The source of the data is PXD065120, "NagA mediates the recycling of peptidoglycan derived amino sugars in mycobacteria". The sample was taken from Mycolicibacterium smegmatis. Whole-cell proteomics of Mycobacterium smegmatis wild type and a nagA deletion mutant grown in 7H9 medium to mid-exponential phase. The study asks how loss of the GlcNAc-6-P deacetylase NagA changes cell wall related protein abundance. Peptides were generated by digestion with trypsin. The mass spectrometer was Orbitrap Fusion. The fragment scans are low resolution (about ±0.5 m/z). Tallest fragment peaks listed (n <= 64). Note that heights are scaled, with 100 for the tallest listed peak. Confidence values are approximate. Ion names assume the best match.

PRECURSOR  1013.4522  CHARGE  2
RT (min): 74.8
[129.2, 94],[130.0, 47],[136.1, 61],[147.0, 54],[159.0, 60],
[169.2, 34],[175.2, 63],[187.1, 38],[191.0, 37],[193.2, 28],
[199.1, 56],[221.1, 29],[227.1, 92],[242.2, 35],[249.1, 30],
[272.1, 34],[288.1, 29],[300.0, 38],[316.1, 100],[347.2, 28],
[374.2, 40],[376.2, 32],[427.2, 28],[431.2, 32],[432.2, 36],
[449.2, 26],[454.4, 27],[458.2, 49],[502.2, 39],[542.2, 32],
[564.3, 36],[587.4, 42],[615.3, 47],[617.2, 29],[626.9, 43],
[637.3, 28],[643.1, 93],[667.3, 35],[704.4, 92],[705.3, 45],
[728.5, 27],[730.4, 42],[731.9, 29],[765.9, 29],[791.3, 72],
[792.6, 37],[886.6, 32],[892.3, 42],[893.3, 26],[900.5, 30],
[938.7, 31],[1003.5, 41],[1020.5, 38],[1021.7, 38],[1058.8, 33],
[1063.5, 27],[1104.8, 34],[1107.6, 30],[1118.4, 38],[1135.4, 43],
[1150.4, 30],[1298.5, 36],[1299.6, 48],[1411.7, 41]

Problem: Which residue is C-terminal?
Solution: Arginine, symbol R.

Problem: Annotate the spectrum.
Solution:
b3: 316.1
y7: 704.4
y8: 791.3
y1: 175.2
immonium Y: 136.1
b5: 615.3
y7 M+1: 705.3
y11: 1135.4
y9: 892.3
y13: 1411.7
b4: 502.2
y10: 1020.5
b2: 187.1
y12: 1298.5
y4-H2O: 431.2
a3: 288.1
b6: 728.5
y4: 449.2
y9 M+1: 893.3

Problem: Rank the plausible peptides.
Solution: ADEWLLYDQTSPSAC[Carbamidomethyl]GGR (confidence 0.99)

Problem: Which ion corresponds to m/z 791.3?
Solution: At m/z 791.3: y8, corresponding to the last 8 residues (SPSACGGR), charge 1+.

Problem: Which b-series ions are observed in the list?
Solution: b2, b3, b4, b5 and b6.